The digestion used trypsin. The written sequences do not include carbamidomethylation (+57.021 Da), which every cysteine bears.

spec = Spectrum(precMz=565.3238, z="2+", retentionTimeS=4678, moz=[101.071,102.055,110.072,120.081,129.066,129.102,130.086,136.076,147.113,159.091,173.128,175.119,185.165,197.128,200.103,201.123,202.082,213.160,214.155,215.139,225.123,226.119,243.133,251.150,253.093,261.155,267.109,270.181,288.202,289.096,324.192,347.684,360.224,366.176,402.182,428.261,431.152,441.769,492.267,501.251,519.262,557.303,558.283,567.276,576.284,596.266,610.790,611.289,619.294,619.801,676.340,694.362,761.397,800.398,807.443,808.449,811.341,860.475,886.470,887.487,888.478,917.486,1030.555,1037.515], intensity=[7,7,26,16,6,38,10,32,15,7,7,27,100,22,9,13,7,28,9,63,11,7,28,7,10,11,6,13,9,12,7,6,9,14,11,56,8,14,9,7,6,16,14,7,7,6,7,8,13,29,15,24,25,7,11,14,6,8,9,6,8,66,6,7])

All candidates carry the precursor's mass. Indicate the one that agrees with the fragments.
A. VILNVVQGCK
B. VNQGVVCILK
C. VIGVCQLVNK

C, namely VIGVCQLVNK. Number of matched b and y ions: 4 for A, 2 for B and 7 for C.

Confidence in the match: secure, 99%
Interpreted peaks:
185.165 a2
917.486 y8
129.102 y1-18
213.160 b2
761.397 y6
147.113 y1
270.181 b3
402.182 internal CQL
261.155 y2
130.086 y1-17
360.224 y3
101.071 imm. Q
501.251 internal VCQL
Probably co-isolated: ELVLSNNDLHEPGVR, 3+, precursor 564.63. Ions: y1 175.119, b2 243.133, y4 428.261, y5 557.303, y6 694.362, y7 807.443